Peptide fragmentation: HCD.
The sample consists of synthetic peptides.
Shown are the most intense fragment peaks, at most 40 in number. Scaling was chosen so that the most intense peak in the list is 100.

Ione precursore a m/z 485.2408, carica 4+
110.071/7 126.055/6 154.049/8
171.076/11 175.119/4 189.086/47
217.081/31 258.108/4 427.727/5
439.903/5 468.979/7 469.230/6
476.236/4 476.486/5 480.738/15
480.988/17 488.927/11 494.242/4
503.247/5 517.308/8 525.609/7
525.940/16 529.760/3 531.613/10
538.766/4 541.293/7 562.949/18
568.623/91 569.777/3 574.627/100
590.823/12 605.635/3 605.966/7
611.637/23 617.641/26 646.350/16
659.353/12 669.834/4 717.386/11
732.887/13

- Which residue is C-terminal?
  Arginine (R)

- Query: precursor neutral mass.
  1936.934 Da, from (m/z − 1.00728) × 4.

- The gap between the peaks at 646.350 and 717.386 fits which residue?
  The gap amounts to 71.036; the matching residue is alanine (A) at residue mass 71.037.

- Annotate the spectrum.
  [(175.119, "y1"), (517.308, "y4"), (646.350, "y5"), (717.386, "y6"), (427.727, "y7(2+)"), (541.293, "y9(2+)"), (590.823, "y10(2+)"), (659.353, "y11(2+)"), (439.903, "y11(3+)"), (732.887, "y12(2+)"), (488.927, "y12(3+)"), (531.613, "y13(3+)"), (574.627, "y14(3+)"), (617.641, "y15(3+)"), (217.081, "b2"), (476.236, "y8-NH3(2+)"), (189.086, "a2"), (480.738, "precursor-H2O(4+)"), (480.988, "precursor-NH3(4+)"), (258.108, "int EQ"), (110.071, "imm H")]

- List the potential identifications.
  * SEEQFHVINHAEQTLR	0.99

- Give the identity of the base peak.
  It is y14(3+) at m/z 574.627: the last 14 residues (EQFHVINHAEQTLR), charge 3+.

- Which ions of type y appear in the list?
  y1, y4, y5, y6, y7, y9, y10, y11, y12, y13, y14 and y15.

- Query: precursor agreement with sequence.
  The calculated m/z is 485.2421, so the error is -2.6 ppm.

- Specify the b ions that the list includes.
  b2.